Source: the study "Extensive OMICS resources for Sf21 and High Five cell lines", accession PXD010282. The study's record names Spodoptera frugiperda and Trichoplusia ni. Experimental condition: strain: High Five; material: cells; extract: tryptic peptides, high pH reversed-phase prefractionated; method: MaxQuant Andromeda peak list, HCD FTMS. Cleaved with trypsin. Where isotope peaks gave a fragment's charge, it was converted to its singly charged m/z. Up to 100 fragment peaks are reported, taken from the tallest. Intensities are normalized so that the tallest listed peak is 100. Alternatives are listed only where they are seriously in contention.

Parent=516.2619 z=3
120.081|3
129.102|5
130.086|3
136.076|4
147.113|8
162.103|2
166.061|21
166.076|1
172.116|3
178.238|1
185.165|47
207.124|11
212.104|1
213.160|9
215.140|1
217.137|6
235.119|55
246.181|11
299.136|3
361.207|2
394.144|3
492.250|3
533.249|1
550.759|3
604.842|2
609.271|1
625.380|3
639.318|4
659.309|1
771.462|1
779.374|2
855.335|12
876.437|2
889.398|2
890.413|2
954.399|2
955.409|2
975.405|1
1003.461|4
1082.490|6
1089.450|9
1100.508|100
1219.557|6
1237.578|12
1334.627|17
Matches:
1. LVPHPNSYFMDVK: 99%
PTMs: none | Mass error: -0.7 ppm | Bond coverage: 9 of 12 | Organism: Spodoptera frugiperda | Residues whose order the peaks leave open: L1-V2, N6-Y8
Ion assignments: 147.11 y1, 246.18 y2, 361.21 y3, 492.25 y4, 639.32 y5, 1003.46 y8, 1100.51 y9, 550.76 y9^2+, 1237.58 y10, 1334.63 y11, 213.16 b2, 129.10 y1-H2O, 130.09 y1-NH3, 1082.49 y9-H2O, 1219.56 y10-H2O, 659.31 y11-NH3^2+, 185.17 a2, 207.12 internal-PH-CO, 212.10 internal-PN, 235.12 internal-PH, 299.14 internal-PNS, 394.14 internal-FMD, 533.25 internal-PHPNS, 609.27 internal-PNSYF, 120.08 immonium F, 136.08 immonium Y